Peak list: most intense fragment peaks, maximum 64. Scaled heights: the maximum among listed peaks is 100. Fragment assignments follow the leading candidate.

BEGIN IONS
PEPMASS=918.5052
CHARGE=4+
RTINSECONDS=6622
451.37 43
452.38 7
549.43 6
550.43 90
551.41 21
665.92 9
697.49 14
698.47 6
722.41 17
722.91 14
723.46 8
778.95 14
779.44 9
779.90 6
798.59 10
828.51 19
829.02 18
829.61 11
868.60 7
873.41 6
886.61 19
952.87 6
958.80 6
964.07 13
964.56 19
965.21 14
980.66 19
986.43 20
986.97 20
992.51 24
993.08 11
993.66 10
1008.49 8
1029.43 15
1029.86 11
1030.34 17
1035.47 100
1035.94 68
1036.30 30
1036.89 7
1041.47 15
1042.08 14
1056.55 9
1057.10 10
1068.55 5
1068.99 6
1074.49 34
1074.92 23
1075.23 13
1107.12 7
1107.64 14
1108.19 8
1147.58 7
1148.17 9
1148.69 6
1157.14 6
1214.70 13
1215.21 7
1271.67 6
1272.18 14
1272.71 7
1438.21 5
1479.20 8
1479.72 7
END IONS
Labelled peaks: y1 at 451.37 | y1 isotope at 452.38 | y2 at 550.43 | y2 isotope at 551.41 | b9²⁺ at 665.92 | y3 at 697.49 | y3 isotope at 698.47 | b10²⁺ at 722.41 | b11²⁺ at 778.95 | y4 at 798.59 | b12²⁺ at 828.51 | b15²⁺ at 964.56 | b16²⁺ at 992.51 | y16²⁺ at 1008.49 | y23³⁺ at 1030.34 | b17²⁺ at 1056.55 | b18²⁺ at 1107.12 | b19-H2O²⁺ at 1147.58 | b21²⁺ at 1272.18
Putative peptide: NIILEEGK[+304.2071]EILVGDVGQTVDDPYATFVK[+304.2071] [confident]
Modified residues: a TMTpro tag on K8 and a TMTpro tag on K28
Precursor error: -2.3 ppm
Intensity explained: 35%
Cleavages seen: 14 of 27
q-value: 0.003
Source protein: Cofilin-1 (CFL1, P23528)
Species: Homo sapiens
Observed mass: 3669.992 Da
Residues whose order the peaks leave open: N1-E5, E6-E9, G13-V15, V19-D21, P22-A24

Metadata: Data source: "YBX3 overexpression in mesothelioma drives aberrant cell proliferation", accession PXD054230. The sample analysed here came from Homo sapiens. Sample details: material: cultured cells; mixed conditions: mesothelioma patient-derived cell lines 7T, 8T, 13T and healthy primary control cells. Enzyme used for proteolysis: trypsin. Instrument: Orbitrap Fusion Lumos, CID. Fragment masses are of low resolution, good to about 0.5 m/z.